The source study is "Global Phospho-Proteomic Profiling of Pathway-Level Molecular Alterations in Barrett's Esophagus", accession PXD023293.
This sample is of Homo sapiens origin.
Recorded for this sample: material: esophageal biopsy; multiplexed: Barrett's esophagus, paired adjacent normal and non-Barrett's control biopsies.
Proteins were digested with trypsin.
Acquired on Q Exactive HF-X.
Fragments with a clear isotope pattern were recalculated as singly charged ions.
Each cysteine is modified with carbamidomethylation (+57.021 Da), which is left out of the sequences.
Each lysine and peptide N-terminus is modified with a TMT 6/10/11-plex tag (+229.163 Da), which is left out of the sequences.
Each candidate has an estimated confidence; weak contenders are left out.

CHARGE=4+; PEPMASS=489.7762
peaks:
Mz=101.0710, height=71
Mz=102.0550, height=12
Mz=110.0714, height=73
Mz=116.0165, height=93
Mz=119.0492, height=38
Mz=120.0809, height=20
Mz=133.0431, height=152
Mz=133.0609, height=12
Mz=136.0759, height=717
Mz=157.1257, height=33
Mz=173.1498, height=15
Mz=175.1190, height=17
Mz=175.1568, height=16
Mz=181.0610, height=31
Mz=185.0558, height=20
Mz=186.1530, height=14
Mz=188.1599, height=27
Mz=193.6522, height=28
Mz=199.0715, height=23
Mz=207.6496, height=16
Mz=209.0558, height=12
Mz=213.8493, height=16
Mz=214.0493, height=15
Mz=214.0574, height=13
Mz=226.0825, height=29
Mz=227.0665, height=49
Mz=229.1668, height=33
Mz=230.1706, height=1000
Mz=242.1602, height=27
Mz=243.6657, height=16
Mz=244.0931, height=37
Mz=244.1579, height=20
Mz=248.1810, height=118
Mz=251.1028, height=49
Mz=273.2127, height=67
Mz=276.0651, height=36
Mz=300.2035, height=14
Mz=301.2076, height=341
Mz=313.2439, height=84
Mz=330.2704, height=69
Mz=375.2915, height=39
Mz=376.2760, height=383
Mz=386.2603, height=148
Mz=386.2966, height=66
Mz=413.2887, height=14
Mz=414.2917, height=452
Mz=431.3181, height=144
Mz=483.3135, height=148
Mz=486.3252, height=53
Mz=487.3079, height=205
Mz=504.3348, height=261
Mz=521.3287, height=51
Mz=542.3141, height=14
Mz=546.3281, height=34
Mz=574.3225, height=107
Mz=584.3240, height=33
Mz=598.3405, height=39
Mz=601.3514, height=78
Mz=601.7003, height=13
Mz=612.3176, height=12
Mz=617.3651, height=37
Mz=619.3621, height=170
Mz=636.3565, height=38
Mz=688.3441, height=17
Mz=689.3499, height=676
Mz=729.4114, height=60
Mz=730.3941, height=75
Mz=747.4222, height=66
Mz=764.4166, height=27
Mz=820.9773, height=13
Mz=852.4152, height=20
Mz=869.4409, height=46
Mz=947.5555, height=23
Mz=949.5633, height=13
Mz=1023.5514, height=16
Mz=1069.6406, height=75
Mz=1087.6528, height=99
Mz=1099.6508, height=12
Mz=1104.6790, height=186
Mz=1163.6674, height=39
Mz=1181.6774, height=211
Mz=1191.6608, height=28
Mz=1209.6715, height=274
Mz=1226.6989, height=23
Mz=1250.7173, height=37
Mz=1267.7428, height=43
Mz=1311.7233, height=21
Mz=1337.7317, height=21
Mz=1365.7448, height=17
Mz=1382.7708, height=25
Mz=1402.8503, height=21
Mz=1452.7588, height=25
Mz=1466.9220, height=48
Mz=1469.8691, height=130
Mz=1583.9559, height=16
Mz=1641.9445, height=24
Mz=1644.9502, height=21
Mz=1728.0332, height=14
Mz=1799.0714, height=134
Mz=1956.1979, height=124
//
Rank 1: ALCDYKQDQK, 99%
Mods: only the fixed ones | Calculated monoisotopic mass: 1955.0755 Da | Precursor error: +0.1 ppm | Bond coverage: 9 of 9 | Organism: Homo sapiens | Observed mass: 1955.076 Da
Matched peaks: 376.28 y1, 504.33 y2, 619.36 y3, 747.42 y4, 1104.68 y5, 1267.74 y6, 1382.77 y7, 301.21 b1, 414.29 b2, 574.32 b3, 689.35 b4, 852.42 b5, 1209.67 b6, 1337.73 b7, 1452.76 b8, 486.33 y2-H2O, 487.31 y2-NH3, 244.16 y2-NH3++, 601.35 y3-H2O, 729.41 y4-H2O, 730.39 y4-NH3, 1087.65 y5-NH3, 1250.72 y6-NH3, 1365.74 y7-NH3, 1191.66 b6-H2O, 273.21 a1, 386.30 a2, 546.33 a3, 1181.68 a6, 244.09 internal QD, 276.07 internal CD, 521.33 internal YK, 636.36 internal DYK, 764.42 internal DYKQ, 101.07 Q immonium, 133.04 C(cam) immonium, 136.08 Y immonium, 230.17 intact tag